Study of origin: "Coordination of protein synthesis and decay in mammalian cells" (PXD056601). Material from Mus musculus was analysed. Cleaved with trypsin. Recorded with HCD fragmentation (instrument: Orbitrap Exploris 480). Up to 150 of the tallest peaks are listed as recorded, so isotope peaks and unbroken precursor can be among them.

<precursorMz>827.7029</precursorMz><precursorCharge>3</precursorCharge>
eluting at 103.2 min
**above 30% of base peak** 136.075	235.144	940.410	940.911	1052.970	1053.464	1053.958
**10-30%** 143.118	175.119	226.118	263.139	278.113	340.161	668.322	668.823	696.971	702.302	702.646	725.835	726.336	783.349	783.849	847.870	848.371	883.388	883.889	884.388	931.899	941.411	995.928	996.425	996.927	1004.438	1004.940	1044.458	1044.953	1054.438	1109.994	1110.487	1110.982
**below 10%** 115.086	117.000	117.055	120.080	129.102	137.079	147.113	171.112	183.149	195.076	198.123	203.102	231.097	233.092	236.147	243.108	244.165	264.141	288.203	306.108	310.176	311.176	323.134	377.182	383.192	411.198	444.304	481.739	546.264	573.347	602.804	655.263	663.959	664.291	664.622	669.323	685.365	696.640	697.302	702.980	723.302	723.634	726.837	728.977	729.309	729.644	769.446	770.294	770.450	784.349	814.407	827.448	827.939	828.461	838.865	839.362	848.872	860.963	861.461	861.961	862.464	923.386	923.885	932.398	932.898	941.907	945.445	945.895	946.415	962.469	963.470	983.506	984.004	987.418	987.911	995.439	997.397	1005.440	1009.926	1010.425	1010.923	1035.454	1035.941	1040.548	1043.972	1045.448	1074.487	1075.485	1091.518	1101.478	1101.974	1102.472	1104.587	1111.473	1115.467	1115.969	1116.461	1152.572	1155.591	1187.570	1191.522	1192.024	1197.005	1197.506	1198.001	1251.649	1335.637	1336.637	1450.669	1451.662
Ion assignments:
Imm-Y	136.075
Imm-Y M+1	137.079
y1	175.119
internal-PQ-CO	198.123
internal-PQ	226.118
a2	235.144
a2 M+1	236.147
internal-QN	243.108
b2	263.139
b2 M+1	264.141
internal-YN	278.113
y2	288.203
internal-NPQ	340.161
b3	377.182
internal-PQNA	411.198
y3	444.304
y7(2+)	481.739
y8(2+)	546.264
y4	573.347
y9(2+)	602.804
internal-PQNAED	655.263
y10(2+)	668.322
y10(2+) M+1	668.823
y10(2+) M+2	669.323
y5-NH3	685.365
y11(2+)	725.835
y11(2+) M+1	726.336
y11(2+) M+2	726.837
y12(2+)	783.349
y12(2+) M+1	783.849
y12(2+) M+2	784.349
y6-NH3	814.407
y13-H2O(2+)	838.865
y13-H2O(2+) M+1	839.362
y13(2+)	847.870
y13(2+) M+1	848.371
y13(2+) M+2	848.872
y14(2+)	883.388
y14(2+) M+1	883.889
y14(2+) M+2	884.388
y15-NH3(2+)	931.899
y15-NH3(2+) M+1	932.398
y15-NH3(2+) M+2	932.898
y15(2+)	940.410
y15(2+) M+1	940.911
y15(2+) M+2	941.411
y15(2+) M+3	941.907
y7-NH3	945.445
y7	962.469
y7 M+1	963.470
y16-H2O(2+)	995.439
y16-NH3(2+)	995.928
y16-NH3(2+) M+1	996.425
y16-NH3(2+) M+2	996.927
y16(2+)	1004.438
y16(2+) M+1	1004.940
y16(2+) M+2	1005.440
y17-NH3(2+)	1044.458
y17-NH3(2+) M+1	1044.953
y17-NH3(2+) M+2	1045.448
y17(2+)	1052.970
y17(2+) M+1	1053.464
y17(2+) M+2	1053.958
y8-NH3	1074.487
y8-NH3 M+1	1075.485
y8	1091.518
y18-NH3(2+)	1101.478
y18-NH3(2+) M+1	1101.974
y18-NH3(2+) M+2	1102.472
y18(2+)	1109.994
y18(2+) M+1	1110.487
y18(2+) M+2	1110.982
y9-NH3	1187.570
y19(2+)	1191.522
y19(2+) M+1	1192.024
y10	1335.637
y10 M+1	1336.637
y11	1450.669
y11 M+1	1451.662
Peptide candidates:
1) VYNPQNAEDDMIEMEEERLR | firm, 99%
Molecular formula: C102H161N29O39S2
Calculated mass: 2480.0948 Da
Error: -3.2 ppm
Intensity explained: 76%
Cleavages seen: 17 of 19
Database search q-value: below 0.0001
Organism: Mus musculus
Order taken from the database: M14-E16